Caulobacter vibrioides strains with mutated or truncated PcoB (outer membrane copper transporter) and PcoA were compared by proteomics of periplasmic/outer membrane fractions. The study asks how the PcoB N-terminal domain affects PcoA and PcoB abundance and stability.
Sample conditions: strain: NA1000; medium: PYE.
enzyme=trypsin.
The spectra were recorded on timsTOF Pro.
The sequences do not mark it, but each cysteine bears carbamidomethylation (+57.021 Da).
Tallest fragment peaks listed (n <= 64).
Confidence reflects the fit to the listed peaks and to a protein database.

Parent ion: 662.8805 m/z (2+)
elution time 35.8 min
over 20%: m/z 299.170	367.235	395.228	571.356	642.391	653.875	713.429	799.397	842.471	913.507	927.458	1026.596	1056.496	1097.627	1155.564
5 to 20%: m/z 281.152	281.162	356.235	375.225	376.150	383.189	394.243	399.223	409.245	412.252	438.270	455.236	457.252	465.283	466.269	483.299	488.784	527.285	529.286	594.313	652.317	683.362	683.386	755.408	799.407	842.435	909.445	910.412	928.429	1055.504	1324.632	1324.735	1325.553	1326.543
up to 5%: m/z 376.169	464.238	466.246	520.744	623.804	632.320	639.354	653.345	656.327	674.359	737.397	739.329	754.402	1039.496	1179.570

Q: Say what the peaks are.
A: 281.162 (b3-H2O); 299.170 (b3); 394.243 (b4-H2O); 395.228 (b4-NH3); 412.252 (b4); 457.252 (y9²⁺); 465.283 (b5-H2O); 466.269 (b5-NH3); 483.299 (b5); 571.356 (y5); 594.313 (b6-H2O); 642.391 (y6); 653.875 (p-H2O²⁺); 683.362 (b7); 713.429 (y7); 737.397 (b8-NH3); 754.402 (b8); 842.471 (y8); 913.507 (y9); 1026.596 (y10); 1097.627 (y11)

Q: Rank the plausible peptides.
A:
1. QVALAEAAPVSLR: very strong
Another precursor seems to contribute: AVVEQFENYVK [z=2] - 399.223 (b4); 409.245 (y3); 799.397 (y6); 927.458 (y7); 1056.496 (y8); 1155.564 (y9); 1179.570 (b10)